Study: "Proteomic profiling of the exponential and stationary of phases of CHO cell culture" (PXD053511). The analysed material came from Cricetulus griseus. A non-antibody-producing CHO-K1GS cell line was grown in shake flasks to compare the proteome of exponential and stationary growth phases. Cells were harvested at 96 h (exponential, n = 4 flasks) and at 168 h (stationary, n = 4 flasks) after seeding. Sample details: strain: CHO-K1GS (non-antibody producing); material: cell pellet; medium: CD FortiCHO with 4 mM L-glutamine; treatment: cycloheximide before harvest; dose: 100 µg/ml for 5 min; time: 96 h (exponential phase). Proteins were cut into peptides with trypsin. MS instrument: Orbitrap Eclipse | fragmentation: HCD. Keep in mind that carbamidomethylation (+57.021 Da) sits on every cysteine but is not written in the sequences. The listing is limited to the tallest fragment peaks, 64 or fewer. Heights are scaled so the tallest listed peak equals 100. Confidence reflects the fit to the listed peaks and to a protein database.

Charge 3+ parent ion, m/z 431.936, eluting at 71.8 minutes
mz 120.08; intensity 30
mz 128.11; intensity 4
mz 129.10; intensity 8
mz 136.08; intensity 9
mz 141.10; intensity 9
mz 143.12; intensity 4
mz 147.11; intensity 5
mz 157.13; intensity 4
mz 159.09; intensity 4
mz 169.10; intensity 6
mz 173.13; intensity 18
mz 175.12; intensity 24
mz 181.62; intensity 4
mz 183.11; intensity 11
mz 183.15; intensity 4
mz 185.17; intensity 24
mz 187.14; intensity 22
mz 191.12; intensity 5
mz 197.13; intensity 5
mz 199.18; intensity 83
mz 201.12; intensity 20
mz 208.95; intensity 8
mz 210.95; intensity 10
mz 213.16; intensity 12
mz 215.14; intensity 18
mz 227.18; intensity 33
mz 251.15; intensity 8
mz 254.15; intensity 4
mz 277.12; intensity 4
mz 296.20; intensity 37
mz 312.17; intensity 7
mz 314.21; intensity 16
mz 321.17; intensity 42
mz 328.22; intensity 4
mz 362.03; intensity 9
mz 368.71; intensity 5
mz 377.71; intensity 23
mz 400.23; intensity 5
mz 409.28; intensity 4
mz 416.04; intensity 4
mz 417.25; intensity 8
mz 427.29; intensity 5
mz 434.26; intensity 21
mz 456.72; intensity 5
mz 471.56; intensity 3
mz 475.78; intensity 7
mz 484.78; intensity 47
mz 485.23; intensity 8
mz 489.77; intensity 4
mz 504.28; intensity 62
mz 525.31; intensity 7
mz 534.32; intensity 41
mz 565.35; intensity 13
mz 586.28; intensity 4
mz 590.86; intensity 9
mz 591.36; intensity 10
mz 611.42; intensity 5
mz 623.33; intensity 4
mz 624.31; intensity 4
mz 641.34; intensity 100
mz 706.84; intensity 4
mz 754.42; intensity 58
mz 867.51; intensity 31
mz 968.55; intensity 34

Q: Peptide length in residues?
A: It contains 11 residues.

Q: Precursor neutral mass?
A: A neutral mass of 1292.786 Da follows from (m/z − 1.00728) × 3.

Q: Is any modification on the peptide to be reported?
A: No, there is none to report.

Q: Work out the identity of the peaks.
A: 175.12 -> y1; 417.25 -> y3; 504.28 -> y4; 641.34 -> y5; 321.17 -> y5++; 754.42 -> y6; 377.71 -> y6++; 867.51 -> y7; 434.26 -> y7++; 968.55 -> y8; 484.78 -> y8++; 534.32 -> y9++; 590.86 -> y10++; 227.18 -> b2; 427.29 -> b4; 623.33 -> y5-H2O; 624.31 -> y5-NH3; 312.17 -> y5-H2O++; 368.71 -> y6-H2O++; 475.78 -> y8-H2O++; 525.31 -> y9-H2O++; 409.28 -> b4-H2O; 199.18 -> a2; 173.13 -> internal-VT-CO; 183.11 -> internal-VT-H2O; 185.17 -> internal-LV-CO; 187.14 -> internal-TL-CO; 197.13 -> internal-TL-H2O; 201.12 -> internal-VT; 213.16 -> internal-LV; 215.14 -> internal-TL; 251.15 -> internal-LH; 296.20 -> internal-LVT-H2O; 314.21 -> internal-LVT; 328.22 -> internal-TLL; 591.36 -> y10++ iso1

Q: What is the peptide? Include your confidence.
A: ILVTLLHSLER
Estimated confidence: very strong, 99%
Lower-ranked matches: none in contention

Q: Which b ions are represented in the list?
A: b2 and b4.

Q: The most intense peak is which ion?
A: The ion y5 gives the peak at m/z 641.34; it corresponds to the last 5 residues (HSLER), charge 1+.

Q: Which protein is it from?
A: Acetyl-CoA acetyltransferase, cytosolic (LOC100760000, G3HGP4), residues 362 to 372 (shared; other genes: 1).

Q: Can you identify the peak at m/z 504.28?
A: It is y4 at m/z 504.28: the last 4 residues (SLER), charge 1+.